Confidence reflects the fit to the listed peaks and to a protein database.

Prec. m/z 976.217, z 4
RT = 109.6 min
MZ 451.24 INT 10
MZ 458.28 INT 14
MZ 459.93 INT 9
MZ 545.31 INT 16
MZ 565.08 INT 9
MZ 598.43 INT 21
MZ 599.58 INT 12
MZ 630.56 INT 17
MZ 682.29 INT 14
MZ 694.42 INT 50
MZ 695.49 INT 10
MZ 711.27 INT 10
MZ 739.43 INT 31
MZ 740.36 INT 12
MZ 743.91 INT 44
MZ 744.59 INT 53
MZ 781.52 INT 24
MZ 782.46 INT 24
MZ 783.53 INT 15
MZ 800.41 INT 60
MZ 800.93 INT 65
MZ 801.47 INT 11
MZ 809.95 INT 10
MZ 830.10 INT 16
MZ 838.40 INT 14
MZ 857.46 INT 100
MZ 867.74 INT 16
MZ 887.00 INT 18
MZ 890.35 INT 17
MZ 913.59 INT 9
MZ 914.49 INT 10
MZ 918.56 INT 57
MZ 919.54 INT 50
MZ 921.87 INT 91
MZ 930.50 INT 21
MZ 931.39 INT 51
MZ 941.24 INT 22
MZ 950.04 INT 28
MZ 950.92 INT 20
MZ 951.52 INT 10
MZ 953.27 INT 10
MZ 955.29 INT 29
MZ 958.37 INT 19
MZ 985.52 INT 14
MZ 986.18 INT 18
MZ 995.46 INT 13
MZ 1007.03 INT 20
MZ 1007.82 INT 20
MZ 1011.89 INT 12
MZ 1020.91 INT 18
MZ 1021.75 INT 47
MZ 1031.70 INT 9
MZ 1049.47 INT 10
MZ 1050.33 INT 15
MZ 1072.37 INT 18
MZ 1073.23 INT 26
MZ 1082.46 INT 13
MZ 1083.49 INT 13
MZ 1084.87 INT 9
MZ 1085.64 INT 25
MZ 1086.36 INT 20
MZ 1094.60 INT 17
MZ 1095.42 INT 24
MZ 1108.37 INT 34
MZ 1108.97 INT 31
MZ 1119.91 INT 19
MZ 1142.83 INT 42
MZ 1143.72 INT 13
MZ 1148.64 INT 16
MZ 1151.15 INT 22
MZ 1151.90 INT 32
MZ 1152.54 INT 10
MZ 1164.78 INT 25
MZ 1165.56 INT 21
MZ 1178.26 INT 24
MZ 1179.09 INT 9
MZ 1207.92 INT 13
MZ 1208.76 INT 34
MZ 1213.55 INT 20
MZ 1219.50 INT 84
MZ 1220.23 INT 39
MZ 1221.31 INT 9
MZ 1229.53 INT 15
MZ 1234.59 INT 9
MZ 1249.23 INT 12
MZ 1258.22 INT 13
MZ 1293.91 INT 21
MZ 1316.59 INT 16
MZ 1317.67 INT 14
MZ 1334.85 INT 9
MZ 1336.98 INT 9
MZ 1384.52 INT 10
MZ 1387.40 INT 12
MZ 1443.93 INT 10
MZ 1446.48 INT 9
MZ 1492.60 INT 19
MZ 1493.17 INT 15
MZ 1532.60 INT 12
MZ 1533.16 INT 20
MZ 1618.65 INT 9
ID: no reliable match

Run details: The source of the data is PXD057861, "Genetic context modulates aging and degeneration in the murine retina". Source organism: Mus musculus. enzyme=trypsin. These are CID spectra acquired on Orbitrap Eclipse. Fragments were measured at unit resolution, so match them within 0.5 m/z.